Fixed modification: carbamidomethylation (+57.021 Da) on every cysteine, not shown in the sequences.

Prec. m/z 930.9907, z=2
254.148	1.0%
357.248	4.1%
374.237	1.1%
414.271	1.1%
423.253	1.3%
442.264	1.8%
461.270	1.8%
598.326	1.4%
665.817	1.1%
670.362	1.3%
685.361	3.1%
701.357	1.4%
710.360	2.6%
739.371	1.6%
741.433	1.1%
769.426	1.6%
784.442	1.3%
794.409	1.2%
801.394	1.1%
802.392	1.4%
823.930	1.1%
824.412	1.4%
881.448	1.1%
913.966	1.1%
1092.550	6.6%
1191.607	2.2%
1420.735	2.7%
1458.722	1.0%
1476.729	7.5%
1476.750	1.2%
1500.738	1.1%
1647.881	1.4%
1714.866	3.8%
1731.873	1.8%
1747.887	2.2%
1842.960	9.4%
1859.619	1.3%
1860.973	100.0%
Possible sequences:
  LTGIGPMVGHNVSHSNIK (confidence 99%)
Modifications: none; Chemical formula: C80H133N25O24S; Bond coverage: 12 of 17; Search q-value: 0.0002; Cleavage: one end was not made by the enzyme
Fragment annotation: prec 1860.973, y14 1476.729, y10 1092.550, b17 1714.866, y6 685.361, y13²⁺ 710.360, y11 1191.607, y17 1747.887, b5 442.264, y4 461.270, b8 769.426, y5 598.326, y13-H2O²⁺ 701.357, b7 670.362, a5 414.271, y8-NH3 881.448, y16²⁺ 823.930, a8 741.433, b16²⁺ 801.394, y3 374.237, b3-H2O 254.148, y14-H2O 1458.722

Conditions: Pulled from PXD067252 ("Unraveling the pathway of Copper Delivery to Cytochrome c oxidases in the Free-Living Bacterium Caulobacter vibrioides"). The specimen is from Caulobacter vibrioides NA1000. Experimental condition: strain: NA1000; material: whole cells. The enzyme used for digestion was trypsin. Instrument for these spectra: timsTOF Pro.